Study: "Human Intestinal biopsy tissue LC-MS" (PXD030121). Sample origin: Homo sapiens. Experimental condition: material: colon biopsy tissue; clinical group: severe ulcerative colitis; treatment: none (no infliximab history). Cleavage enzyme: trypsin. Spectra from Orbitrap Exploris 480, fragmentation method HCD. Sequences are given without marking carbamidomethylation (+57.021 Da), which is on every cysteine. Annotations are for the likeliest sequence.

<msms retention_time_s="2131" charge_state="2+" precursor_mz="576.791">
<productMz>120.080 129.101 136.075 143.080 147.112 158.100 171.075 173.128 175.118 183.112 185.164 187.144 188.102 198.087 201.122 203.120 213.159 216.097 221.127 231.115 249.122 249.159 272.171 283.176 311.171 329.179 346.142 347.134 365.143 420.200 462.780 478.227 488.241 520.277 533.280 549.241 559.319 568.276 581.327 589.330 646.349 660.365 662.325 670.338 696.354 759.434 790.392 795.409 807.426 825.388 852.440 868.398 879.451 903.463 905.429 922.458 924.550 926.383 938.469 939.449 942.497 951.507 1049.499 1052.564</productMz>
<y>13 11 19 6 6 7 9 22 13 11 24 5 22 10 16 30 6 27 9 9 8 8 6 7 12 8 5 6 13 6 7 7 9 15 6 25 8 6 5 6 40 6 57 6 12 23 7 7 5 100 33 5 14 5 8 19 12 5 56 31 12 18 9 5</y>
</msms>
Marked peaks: 147.112 (y1 +K), 589.330 (y5), 660.365 (y6 +A), 807.426 (y7 +F), 922.458 (y8 +D), 231.115 (b2 +MV), 346.142 (b3 +D), 129.101 (y1-H2O), 905.429 (y8-NH3), 203.120 (a2), 568.276 (prec-NH3 2+), 120.080 (immonium F)
Suggested sequence: MVDFAGVK(+43.01)DK (prob. 40%)
Precursor neutral mass: 1151.567 Da